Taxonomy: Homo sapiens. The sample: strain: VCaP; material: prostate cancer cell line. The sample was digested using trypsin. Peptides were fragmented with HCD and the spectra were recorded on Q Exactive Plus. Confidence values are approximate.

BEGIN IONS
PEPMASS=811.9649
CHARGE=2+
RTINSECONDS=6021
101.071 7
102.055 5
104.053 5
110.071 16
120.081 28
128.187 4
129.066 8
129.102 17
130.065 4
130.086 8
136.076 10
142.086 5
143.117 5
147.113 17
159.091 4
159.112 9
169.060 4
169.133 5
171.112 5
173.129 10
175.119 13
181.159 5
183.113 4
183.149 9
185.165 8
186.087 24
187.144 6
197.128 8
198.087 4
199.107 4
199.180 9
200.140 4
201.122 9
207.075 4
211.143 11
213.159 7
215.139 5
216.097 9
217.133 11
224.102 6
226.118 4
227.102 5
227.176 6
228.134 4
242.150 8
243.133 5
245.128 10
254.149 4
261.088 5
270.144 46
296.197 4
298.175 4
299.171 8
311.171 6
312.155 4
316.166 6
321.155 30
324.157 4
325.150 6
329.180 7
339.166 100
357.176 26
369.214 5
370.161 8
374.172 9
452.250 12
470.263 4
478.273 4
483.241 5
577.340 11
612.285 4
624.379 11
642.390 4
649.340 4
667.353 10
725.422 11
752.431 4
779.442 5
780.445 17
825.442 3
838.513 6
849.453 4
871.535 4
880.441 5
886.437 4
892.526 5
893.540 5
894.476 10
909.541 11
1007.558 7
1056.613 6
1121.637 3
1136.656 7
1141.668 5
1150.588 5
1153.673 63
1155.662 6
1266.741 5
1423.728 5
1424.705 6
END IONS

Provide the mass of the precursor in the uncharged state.
It is 1621.915 Da, since (m/z − 1.00728) × 2 gives that value.

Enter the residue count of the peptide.
14 residues in total.

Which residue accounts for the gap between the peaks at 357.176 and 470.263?
The two peaks differ by 113.087; this matches leucine or isoleucine (L/I), residue mass 113.084.

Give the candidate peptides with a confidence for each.
1. (+27.99)-LQSLPFALTHLNLK - 90%

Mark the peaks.
339.166: b(3)-H2O
1153.673: y(10)
270.144: b(2)
120.081: immonium F
357.176: b(3)
147.113: y(1)
129.102: y(1)-H2O
110.071: immonium H
452.250: b(4)-H2O
217.133: int(PF-CO)
909.541: y(8)
211.143: int(LP)
577.340: y(10)^2
624.379: y(5)
725.422: y(6)
245.128: int(PF)
667.353: int(PFALTH)
173.129: int(SL-CO)
201.122: int(SL)
183.149: int(LP-CO)
216.097: int(QS)
197.128: int(LT-H2O)
130.086: y(1)-NH3
242.150: a(2)
101.071: immonium Q
1136.656: y(10)-NH3
329.180: a(3)
316.166: int(PFA)
187.144: int(LT-CO)
838.513: y(7)
1056.613: y(9)
215.139: int(LT)
1266.741: y(11)
142.086: b(1)
892.526: y(8)-NH3
478.273: int(HLNL)
198.087: int(QS-H2O)
183.113: int(SL-H2O)
298.175: int(SLP)
228.134: int(LN)
470.263: b(4)
200.140: int(LN-CO)

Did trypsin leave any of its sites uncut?
The peptide contains none.